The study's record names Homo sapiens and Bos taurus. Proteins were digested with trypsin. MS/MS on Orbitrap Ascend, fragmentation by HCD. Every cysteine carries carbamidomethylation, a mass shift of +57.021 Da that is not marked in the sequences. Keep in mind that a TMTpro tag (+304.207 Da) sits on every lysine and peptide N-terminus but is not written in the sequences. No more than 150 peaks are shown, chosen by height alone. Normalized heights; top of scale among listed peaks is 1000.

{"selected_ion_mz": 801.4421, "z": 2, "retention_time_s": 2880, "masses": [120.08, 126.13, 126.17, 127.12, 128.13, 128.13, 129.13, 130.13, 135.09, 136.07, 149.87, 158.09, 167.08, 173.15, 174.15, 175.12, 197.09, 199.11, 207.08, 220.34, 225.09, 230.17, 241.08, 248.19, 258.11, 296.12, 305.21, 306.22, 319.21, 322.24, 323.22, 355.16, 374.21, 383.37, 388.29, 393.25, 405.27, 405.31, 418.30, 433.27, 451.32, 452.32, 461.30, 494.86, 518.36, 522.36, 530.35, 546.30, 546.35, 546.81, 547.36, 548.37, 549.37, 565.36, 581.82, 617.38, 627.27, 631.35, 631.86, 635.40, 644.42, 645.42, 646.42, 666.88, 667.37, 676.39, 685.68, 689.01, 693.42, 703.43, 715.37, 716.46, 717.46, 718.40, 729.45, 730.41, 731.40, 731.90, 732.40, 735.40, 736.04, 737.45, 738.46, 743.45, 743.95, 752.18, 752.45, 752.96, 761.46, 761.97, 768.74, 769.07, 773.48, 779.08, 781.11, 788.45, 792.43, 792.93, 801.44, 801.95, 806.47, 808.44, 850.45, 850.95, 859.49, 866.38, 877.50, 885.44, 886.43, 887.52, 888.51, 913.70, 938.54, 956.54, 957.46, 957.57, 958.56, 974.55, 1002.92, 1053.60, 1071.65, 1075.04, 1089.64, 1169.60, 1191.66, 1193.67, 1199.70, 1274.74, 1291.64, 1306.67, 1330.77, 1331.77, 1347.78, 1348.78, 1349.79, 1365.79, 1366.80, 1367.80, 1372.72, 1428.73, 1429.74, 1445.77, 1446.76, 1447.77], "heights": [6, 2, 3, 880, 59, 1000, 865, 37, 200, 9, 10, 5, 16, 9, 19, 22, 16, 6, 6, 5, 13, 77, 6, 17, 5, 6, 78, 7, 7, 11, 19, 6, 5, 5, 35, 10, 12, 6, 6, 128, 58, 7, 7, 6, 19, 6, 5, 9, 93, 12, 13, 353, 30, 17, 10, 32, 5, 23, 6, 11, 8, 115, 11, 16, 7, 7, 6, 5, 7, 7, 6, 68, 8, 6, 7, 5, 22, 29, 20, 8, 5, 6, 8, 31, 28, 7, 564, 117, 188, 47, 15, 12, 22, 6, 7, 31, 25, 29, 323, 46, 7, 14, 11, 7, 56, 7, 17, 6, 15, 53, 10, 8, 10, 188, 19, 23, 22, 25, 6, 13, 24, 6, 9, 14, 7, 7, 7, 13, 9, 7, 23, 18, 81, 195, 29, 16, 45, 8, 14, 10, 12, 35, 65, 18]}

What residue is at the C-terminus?
The residue is lysine (K).

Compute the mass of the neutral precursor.
Multiplying (m/z − 1.00728) by 2 gives a neutral mass of 1600.870 Da.

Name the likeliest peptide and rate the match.
QLVAGNS[Phospho]PK - 99%

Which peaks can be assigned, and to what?
y1 (451.32); y2 (548.37); y3 (715.37); y5 (886.43); y6 (957.46); y8 (1169.60); b1 (433.27); b2 (546.35); b3 (645.42); b4 (716.46); b5 (773.48); b6 (887.52); y5-98 (788.45); y6-98 (859.49); y7-98 (958.56); b7-98 (956.54); b8-98 (1053.60); a1 (405.27); a2 (518.36); prec-98(2+) (752.45); prec-18(2+) (792.43); prec-17(2+) (792.93); prec(2+) (801.44); intact tag (305.21); tag reporter (126.13); tag reporter (127.12); tag reporter (128.13); tag reporter (128.13); tag reporter (129.13); tag reporter (130.13); intact tag iso1 (306.22); y1 iso1 (452.32); y2 iso1 (549.37); b3 iso1 (646.42); b4 iso1 (717.46); prec-98(2+) iso1 (752.96); prec(2+) iso1 (801.95)

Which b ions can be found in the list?
b1, b2, b3, b4, b5 and b6.

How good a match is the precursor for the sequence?
The theoretical m/z is 801.4490, which gives an error of -8.6 ppm.

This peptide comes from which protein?
Ribosomal RNA processing protein 36 homolog (RRP36, Q96EU6, Homo sapiens), residues 67 to 75.

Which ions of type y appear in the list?
y1, y2, y3, y5, y6 and y8.